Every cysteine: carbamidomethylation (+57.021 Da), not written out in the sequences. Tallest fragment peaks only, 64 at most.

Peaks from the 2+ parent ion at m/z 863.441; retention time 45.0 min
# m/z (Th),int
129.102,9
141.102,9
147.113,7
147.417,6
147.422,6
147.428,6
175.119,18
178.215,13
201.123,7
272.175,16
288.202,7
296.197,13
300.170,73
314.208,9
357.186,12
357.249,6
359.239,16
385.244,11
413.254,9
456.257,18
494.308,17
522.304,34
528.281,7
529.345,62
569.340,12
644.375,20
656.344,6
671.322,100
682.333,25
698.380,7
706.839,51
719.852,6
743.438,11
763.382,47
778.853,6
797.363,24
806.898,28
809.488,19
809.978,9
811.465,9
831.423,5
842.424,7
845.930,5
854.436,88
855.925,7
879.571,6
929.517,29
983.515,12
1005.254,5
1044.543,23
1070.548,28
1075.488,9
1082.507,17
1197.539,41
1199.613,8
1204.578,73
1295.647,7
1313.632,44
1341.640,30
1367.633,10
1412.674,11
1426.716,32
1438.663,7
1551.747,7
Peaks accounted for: y(1)+ at 175.119 | b(2)+ at 201.123 | y(2)+ at 288.202 | b(3)-H2O+ at 296.197 | b(3)+ at 314.208 | a(4)+ at 357.249 | y(3)+ at 359.239 | b(4)+ at 385.244 | y(8)-H2O++ at 456.257 | a(5)+ at 494.308 | b(5)+ at 522.304 | y(5)+ at 529.345 | y(6)+ at 644.375 | y(11)++ at 671.322 | b(6)+ at 682.333 | y(12)++ at 706.839 | y(7)+ at 743.438 | y(13)++ at 763.382 | b(7)+ at 797.363 | y(14)++ at 806.898 | precursor-H2O++ at 854.436 | y(8)+ at 929.517 | y(9)+ at 1044.543 | b(9)+ at 1082.507 | b(10)+ at 1197.539 | y(10)+ at 1204.578 | y(11)+ at 1341.640 | b(12)+ at 1367.633 | y(12)+ at 1412.674
Possible identities:
1) LSLAHCDWVDGLALR - confident, 99%
Chemical formula: C76H120N22O22S
Calculated monoisotopic mass: 1724.8668 Da
Intensity explained: 66%
Bonds covered: 13 of 14
Precursor neutral mass: 1724.867 Da

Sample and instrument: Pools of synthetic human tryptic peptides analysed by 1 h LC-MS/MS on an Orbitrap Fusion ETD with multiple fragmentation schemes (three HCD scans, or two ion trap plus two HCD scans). Sample conditions: run type: standard. Fragmentation | HCD. Origin: chemical peptide synthesis.